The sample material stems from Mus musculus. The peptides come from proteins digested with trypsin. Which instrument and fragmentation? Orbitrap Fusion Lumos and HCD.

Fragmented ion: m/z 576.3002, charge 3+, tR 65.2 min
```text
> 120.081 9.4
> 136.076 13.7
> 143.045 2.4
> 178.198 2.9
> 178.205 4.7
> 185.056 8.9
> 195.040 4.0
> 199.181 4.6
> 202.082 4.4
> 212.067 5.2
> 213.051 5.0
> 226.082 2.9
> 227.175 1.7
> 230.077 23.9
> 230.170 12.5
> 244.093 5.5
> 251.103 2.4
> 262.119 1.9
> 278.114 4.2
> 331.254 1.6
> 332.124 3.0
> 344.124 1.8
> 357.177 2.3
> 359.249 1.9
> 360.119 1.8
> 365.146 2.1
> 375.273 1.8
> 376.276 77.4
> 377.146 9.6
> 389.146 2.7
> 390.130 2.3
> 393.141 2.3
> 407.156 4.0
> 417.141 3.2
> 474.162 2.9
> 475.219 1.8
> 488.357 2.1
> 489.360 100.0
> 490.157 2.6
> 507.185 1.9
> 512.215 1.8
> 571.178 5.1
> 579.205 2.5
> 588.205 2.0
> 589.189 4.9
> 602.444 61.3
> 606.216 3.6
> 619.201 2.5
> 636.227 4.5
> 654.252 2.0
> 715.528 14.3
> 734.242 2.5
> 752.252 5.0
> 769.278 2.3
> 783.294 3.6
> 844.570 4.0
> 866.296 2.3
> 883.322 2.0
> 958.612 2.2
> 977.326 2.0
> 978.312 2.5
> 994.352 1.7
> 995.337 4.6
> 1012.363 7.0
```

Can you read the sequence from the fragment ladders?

The 3+ precursor at m/z 576.3002 corresponds to a neutral mass of 1725.879 Da.

Reading the y ions from the C-terminus, with water plus a proton (19.018) as the start:
y1 376.276: +357.258 = K(+229.16)
y2 489.360: +113.084 = L/I
y3 602.444: +113.084 = L/I
y4 715.528: +113.084 = L/I
y5 844.570: +129.042 = E
y6 958.612: +114.042 = N
Last y ion to whole peptide (MH+): 768.27 = a gap of unknown composition

b series, reading in from the N-terminus, initial value a proton (1.007):
b2 230.077: +229.070 = a gap, perhaps D + N
b3 377.146: +147.069 = F
b? 606.216: +229.070 = a gap, perhaps D + N
b? 769.278: +163.062 = Y
b? 883.322: +114.044 = N
b? 1012.363: +129.041 = E

The steps fix (229.070 Da)F(229.070 Da)YNELLLK[TMT6plex], where a mass stands for residues that they leave open. Each L may be isoleucine.

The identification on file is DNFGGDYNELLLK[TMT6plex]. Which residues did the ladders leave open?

Gap 229.070 -> DN (229.070)
Gap 229.070 -> GGD (229.070)
Total: 1725.878 Da calculated, 1725.879 Da from the precursor.

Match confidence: high
What each peak is: y2 at 489.360; y1 at 376.276; y3 at 602.444; b2 at 230.077; y4 at 715.528; Imm-Y at 136.076; tag ion at 230.170; b3 at 377.146; Imm-F at 120.081; b9 at 1012.363; int. NE at 244.093; b2-H2O at 212.067; b2-NH3 at 213.051; b7-NH3 at 752.252; b6-NH3 at 589.189; b9-NH3 at 995.337; int. LL-CO at 199.181; a2 at 202.082; int. YN at 278.114; y5 at 844.570; int. YNE at 407.156; b6 at 606.216; b4-NH3 at 417.141; b5-NH3 at 474.162; int. NE-H2O at 226.082; int. YNE-H2O at 389.146; b7 at 769.278; int. DYN at 393.141; b8-NH3 at 866.296; int. NEL at 357.177; y6 at 958.612; b6-H2O at 588.205; b8 at 883.322; int. NF at 262.119; y1-NH3 at 359.249; b3-NH3 at 360.119; b9-H2O at 994.352; int. LL at 227.175